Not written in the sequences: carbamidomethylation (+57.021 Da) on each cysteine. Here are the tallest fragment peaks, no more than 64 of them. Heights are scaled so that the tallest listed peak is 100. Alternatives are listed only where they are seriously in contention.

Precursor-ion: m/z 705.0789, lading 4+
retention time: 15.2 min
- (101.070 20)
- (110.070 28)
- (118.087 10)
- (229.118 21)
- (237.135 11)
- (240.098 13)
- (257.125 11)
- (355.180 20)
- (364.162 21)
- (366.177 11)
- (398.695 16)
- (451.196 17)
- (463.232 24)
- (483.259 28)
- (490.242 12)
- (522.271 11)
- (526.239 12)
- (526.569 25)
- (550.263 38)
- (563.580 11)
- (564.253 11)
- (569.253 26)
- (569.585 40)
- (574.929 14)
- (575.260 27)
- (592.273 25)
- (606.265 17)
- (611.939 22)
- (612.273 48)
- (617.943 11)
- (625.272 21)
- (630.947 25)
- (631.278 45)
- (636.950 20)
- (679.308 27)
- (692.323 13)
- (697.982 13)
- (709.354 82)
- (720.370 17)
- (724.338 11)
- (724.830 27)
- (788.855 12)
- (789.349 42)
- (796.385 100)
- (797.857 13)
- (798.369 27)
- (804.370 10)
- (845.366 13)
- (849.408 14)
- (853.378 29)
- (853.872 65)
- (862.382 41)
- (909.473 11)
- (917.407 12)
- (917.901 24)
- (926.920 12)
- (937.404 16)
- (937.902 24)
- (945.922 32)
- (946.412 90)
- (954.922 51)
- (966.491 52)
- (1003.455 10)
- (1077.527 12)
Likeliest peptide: QQLHGQEQGHHGQEEQGLSPEHVEV
Assignment confidence: 90%
Theoretical neutral mass: 2816.2862 Da
Bond coverage: 9 of 24
Protein match: Protamine-2 (PRM2, P04554)
Protein positions: 19-43
Protein's organism: Homo sapiens
Precursor neutral mass: 2816.286 Da
Order not shown by the fragments: L3-E14, P20-E21, H22-E24
Identified fragments: a1 = 101.07; H immonium = 110.07; y1 = 118.09; y2-H2O = 229.12; internal HV = 237.14; b2-NH3 = 240.10; b2 = 257.13; y6++ = 355.18; internal PEH = 364.16; internal EHV = 366.18; y7++ = 398.70; internal SPEH = 451.20; internal PEHV = 463.23; y4 = 483.26; b4-NH3 = 490.24; b15+++ = 575.26; internal PEHVE = 592.27; b16+++ = 617.94; b17+++ = 636.95; y6 = 709.35; b13-H2O++ = 724.34; b13-NH3++ = 724.83; b14-H2O++ = 788.86; b14-NH3++ = 789.35; y7 = 796.39; b14++ = 797.86; b7-NH3 = 804.37; b15-H2O++ = 853.38; b15-NH3++ = 853.87; b15++ = 862.38; y8 = 909.47; b16-H2O++ = 917.41; b16-NH3++ = 917.90; b17-H2O++ = 945.92; b17-NH3++ = 946.41; b17++ = 954.92; y9 = 966.49; y10-NH3 = 1077.53

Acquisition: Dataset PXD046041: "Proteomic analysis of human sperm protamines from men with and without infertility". Sample: Homo sapiens. The sample: material: sperm; extract: acid-extracted protamines, gel bands of protamine 1 and 2. The protein sample was treated with trypsin for digestion. Instrument = Orbitrap Fusion Lumos.